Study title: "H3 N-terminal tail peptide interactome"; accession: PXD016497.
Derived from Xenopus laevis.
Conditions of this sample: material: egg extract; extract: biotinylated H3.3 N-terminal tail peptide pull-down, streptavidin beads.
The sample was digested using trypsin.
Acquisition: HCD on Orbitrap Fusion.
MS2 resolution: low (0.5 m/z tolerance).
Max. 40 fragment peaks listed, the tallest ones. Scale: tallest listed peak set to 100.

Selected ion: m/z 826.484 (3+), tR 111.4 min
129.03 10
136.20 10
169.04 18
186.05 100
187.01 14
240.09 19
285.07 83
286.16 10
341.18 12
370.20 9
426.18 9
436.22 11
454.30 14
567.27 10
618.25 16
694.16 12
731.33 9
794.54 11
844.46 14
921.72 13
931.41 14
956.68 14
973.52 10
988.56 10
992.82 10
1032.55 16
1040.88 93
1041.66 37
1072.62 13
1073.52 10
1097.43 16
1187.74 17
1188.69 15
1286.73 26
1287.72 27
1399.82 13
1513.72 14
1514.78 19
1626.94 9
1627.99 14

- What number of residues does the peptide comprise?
  A total of 23 residues.

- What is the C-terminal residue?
  Lysine, written K.

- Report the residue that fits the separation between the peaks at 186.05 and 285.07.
  Difference 99.02, in line with valine (V) (residue mass 99.07).

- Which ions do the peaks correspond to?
  618.25,y5
731.33,y6
844.46,y7
973.52,y8
1072.62,y9
1187.74,y10
1286.73,y11
1399.82,y12
1513.72,y13
1626.94,y14
956.68,y17(2+)
1040.88,y19(2+)
1097.43,y20(2+)
186.05,b2
285.07,b3
426.18,b9(2+)
129.03,y1-H2O
169.04,b2-NH3
1073.52,y9+i
1188.69,y10+i

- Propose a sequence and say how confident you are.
  GQVLPAATLLNIVDVELISERVK - very high

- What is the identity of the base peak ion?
  The peak at m/z 186.05 is b2: the first 2 residues (GQ), charge 1+.

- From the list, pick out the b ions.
  b2, b3 and b9.

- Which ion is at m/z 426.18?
  m/z 426.18 is identified as b9(2+), representing the first 9 residues (GQVLPAATL), charge 2+.

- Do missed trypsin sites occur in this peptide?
  The chain stayed uncut after R21, which makes 1.